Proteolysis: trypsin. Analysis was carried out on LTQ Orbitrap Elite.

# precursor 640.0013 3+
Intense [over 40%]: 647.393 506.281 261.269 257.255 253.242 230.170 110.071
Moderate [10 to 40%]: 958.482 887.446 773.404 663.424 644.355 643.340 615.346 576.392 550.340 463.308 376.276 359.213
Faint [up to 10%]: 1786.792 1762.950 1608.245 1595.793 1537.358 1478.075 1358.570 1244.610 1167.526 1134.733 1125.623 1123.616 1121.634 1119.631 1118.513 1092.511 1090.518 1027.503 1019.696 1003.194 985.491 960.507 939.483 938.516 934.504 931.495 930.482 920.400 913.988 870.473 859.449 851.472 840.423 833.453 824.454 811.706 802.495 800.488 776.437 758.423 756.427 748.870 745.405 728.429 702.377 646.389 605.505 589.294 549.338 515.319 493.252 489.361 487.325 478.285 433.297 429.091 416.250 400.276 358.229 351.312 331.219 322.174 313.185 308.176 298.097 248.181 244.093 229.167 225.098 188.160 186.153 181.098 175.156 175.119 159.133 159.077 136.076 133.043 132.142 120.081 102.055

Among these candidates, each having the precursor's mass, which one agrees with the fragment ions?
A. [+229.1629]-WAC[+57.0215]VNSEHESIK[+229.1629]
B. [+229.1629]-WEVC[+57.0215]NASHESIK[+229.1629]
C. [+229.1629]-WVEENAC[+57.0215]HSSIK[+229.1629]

Candidate C. Per candidate, the matched b and y ions number 4 for A, 5 for B and 13 for C.

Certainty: 0.99
Explained peaks: 102.055 is imm(E), 110.071 is imm(H), 133.043 is imm(C(cam)), 230.170 is whole tag, 376.276 is y1+, 416.250 is b1+, 487.325 is a2+, 489.361 is y2+, 515.319 is b2+, 576.392 is y3+, 644.355 is b3+, 663.424 is y4+, 745.405 is a4+, 773.404 is b4+, 800.488 is y5+, 859.449 is a5+, 887.446 is b5+, 958.482 is b6+, 960.507 is y6+, 1090.518 is a7+, 1118.513 is b7+
Another precursor seems to contribute: [+229.1629]-EFHLNDTGEPSSK[+229.1629] (3+), giving 463.308 is y2+, 506.281 is b2+, 550.340 is y3+, 643.340 is b3+, 647.393 is y4+, 756.427 is b4+, 776.437 is y5+, 833.453 is y6+, 870.473 is b5+, 934.504 is y7+, 985.491 is b6+